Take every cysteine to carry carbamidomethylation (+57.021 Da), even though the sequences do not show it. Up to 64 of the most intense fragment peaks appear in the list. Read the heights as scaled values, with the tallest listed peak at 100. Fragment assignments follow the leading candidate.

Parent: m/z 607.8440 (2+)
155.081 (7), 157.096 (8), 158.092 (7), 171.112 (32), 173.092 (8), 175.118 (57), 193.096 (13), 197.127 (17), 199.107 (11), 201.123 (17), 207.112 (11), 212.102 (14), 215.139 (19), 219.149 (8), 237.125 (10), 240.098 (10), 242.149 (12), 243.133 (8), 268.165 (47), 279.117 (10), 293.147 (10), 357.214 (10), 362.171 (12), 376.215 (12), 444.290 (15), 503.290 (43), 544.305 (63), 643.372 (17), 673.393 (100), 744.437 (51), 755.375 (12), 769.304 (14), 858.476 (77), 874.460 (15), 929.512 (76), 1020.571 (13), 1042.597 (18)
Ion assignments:
- y_1, 175.118
- y_4, 503.290
- y_6, 673.393
- y_7, 744.437
- y_8, 858.476
- y_9, 929.512
- y_10, 1042.597
- b_2, 173.092
- b_4, 357.214
- y_1-NH3, 158.092
- b_2-H2O, 155.081
- b_3-H2O, 268.165
- GI internal, 171.112
- TL-H2O internal, 197.127
- IS internal, 201.123
- TL internal, 215.139
- QI internal, 242.149
Candidates: {"ATLANAGISQIR": "99%"}
Molecular formula: C51H91N17O17
Monoisotopic mass: 1213.6779 Da
Mass error: -3.7 ppm
Intensity explained: 68%
Bonds covered: 7 of 11
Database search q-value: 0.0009
Residues whose order the peaks leave open: A1-T2, G7-I8, S9-I11

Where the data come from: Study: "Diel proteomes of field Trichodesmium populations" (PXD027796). Conditions of this sample: organism: Trichodesmium; material: colonies of mixed morphology; setting: open ocean surface, subtropical Atlantic; extract: SDS protein extract, tryptic digest. The digest was prepared with trypsin. What were the spectra measured on? Q Exactive HF.